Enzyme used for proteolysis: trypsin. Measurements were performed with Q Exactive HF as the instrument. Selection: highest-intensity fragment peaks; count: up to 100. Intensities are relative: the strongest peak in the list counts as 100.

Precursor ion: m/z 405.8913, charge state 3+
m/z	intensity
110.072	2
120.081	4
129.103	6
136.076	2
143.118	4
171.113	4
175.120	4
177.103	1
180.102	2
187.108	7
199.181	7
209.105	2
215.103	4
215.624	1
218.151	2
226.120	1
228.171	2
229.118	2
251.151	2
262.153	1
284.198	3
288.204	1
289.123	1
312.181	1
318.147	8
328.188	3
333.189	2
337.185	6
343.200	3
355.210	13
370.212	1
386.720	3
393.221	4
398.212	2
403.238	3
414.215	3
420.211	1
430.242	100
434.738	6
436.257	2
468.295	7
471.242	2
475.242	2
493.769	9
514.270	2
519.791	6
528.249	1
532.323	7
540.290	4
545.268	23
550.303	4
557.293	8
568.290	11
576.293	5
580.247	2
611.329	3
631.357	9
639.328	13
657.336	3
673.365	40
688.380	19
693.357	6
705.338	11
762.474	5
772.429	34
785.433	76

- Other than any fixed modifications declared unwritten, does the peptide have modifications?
  Yes, record oxidation on M4.

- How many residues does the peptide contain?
  Residues: 11.

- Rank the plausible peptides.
  IGIM(ox)PGYIHAK, confident, 99%

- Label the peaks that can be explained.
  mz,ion
218.151,y2
355.210,y3
468.295,y4
631.357,y5
688.380,y6
785.433,y7
393.221,y7++
171.113,b2
284.198,b3
129.103,y1-H2O
143.118,a2
318.147,internal GIM(ox)
414.215,internal YIH
568.290,internal PGYIH
639.328,internal PGYIHA
110.072,H immonium
136.076,Y immonium